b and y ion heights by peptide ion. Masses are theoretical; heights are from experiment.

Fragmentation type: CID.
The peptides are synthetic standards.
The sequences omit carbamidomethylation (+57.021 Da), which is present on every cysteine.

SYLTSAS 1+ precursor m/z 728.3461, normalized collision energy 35
251.103 2 b2
364.187 5 b3
365.167 9 y4
465.234 16 b4
478.251 9 y5
552.266 15 b5
623.304 100 b6

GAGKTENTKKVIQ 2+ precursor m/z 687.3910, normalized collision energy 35
260.160 3 y2
314.182 1 b4
415.230 2 b5
415.758 2 y7++
444.233 4 b9++
487.324 5 y4
508.280 2 b10++
530.803 3 y9++
544.273 6 b6
557.814 13 b11++
594.851 6 y10++
614.356 100 b12++
615.419 6 y5
623.362 11 y11++
658.315 5 b7
658.880 3 y12++
716.466 2 y6
759.363 2 b8
830.509 4 y7
887.458 4 b9
959.552 3 y8
1015.553 5 b10
1060.600 10 y9
1114.621 7 b11
1227.706 4 b12

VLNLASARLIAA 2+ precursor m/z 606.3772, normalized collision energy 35
213.160 2 b2
274.176 4 y3
327.203 6 b3
387.260 4 y4
413.251 7 b8++
440.287 9 b4
443.279 1 y9++
469.793 39 b9++
500.301 4 y10++
511.324 16 b5
526.335 99 b10++
543.361 10 y5
556.843 14 y11++
561.853 100 b11++
598.356 24 b6
614.398 9 y6
669.393 3 b7
701.430 21 y7
772.468 22 y8
825.494 11 b8
885.552 6 y9
938.578 45 b9
999.595 7 y10
1051.662 74 b10

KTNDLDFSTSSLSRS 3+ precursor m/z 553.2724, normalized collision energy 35
262.151 4 y2
349.183 18 y3
461.219 4 b8++
462.267 14 y4
486.243 10 y9++
511.743 20 b9++
543.757 31 y10++
598.775 8 b11++
600.299 4 y11++
636.331 8 y6
655.317 14 b12++
687.331 4 b6
698.833 10 b13++
737.379 2 y7
765.358 2 y14++
776.884 100 b14++
834.399 2 b7
921.431 4 b8

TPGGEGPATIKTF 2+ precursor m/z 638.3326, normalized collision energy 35
267.134 20 y2
395.229 40 y3
442.193 20 b5
508.313 30 y4
539.282 20 y11++
555.793 100 b12++
587.809 50 y12++
609.361 30 y5
667.305 20 b8
768.352 30 b9
777.451 20 y7
834.472 40 y8
881.436 80 b10
1009.531 70 b11
1077.557 20 y11

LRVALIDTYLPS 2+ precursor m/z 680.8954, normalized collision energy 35
203.103 13 y2
316.187 4 y3
523.306 9 b9++
553.382 3 b5
580.298 19 y5
624.353 7 y11++
628.374 7 b11++
666.466 9 b6
695.325 1 y6
781.493 3 b7
808.409 1 y7
882.541 2 b8
1045.604 19 b9
1158.688 100 b10